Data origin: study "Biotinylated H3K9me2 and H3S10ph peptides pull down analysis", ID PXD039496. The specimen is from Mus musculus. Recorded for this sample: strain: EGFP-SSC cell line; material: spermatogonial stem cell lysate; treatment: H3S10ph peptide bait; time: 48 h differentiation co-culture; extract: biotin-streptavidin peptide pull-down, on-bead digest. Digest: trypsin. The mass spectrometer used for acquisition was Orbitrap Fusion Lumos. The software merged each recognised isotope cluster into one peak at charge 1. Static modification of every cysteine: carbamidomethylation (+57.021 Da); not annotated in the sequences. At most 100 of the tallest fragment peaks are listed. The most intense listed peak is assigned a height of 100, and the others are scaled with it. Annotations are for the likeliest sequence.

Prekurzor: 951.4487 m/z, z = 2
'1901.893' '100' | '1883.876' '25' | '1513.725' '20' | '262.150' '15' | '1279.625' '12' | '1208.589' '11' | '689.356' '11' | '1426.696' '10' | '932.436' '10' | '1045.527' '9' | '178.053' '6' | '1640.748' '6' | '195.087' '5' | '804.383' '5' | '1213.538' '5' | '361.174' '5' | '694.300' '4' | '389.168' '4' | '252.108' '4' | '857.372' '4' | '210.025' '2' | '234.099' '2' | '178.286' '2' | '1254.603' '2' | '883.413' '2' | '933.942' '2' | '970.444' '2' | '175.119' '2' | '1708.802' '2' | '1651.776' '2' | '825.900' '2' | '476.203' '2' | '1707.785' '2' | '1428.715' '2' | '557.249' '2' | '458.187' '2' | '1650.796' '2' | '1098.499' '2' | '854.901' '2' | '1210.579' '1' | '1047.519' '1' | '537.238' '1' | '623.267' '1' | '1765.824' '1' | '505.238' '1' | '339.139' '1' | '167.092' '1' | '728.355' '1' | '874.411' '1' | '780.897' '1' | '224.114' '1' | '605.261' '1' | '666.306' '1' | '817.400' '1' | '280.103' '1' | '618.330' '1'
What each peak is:
- y1, 175.119
- y2, 262.150
- y4, 505.238
- y6, 689.356
- y7, 804.383
- y8, 932.436
- y9, 1045.527
- y10, 1208.589
- y11, 1279.625
- y12, 1426.696
- y13, 1513.725
- y14, 1650.796
- y14^2+, 825.900
- b2, 195.087
- b3, 252.108
- b4, 389.168
- b5, 476.203
- b6, 623.267
- b7, 694.300
- b8, 857.372
- b9, 970.444
- b10, 1098.499
- b11, 1213.538
- b15, 1640.748
- y16-NH3^2+, 874.411
- b3-H2O, 234.099
- b5-H2O, 458.187
- b6-H2O, 605.261
- a2, 167.092
- a3, 224.114
- a4, 361.174
- a7, 666.306
- precursor, 1901.893
- GGHS internal, 339.139
Proposed sequence: HGGHSFAYLQDALQDSR (0.99)
Modifications: none | Molecular formula: C82H120N26O27 | Theoretical neutral mass: 1900.8816 Da | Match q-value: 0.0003 | Protein match: E3 ubiquitin-protein ligase TRIM71 (Trim71, Q1PSW8) | Residues: 293-309